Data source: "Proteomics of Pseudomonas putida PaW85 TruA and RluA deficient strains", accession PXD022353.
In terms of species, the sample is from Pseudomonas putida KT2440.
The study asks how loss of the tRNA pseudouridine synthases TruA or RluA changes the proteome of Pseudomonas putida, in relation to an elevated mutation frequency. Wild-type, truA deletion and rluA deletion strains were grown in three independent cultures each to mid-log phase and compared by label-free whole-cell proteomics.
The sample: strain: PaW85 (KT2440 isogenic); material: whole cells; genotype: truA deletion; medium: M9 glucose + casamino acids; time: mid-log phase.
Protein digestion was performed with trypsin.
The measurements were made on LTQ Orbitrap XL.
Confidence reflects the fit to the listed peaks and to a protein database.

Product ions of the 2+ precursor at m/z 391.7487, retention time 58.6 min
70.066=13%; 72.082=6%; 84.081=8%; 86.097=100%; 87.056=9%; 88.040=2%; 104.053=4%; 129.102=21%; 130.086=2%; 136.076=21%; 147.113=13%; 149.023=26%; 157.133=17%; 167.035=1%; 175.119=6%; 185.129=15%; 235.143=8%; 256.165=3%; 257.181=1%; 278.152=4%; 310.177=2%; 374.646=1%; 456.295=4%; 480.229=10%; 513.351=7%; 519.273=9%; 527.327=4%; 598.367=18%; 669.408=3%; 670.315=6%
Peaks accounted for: 175.119 y1 +R, 456.295 y4 +IAP, 527.327 y5 +A, 598.367 y6 +A, 669.408 y7 +A, 185.129 b2 +LA, 256.165 b3 +A, 157.133 a2, 70.066 imm. P, 86.097 imm. L/I
Sequence: LAAAIAPR [high, 99%]
Modified residues: none
Formula: C35H63N11O9
Mass error: +2.3 ppm
Matched intensity: 53%
Bond coverage: 5 of 7
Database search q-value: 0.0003
Taxon: Pseudomonas putida
Precursor neutral mass: 781.483 Da
Order not shown by the fragments: I5-P7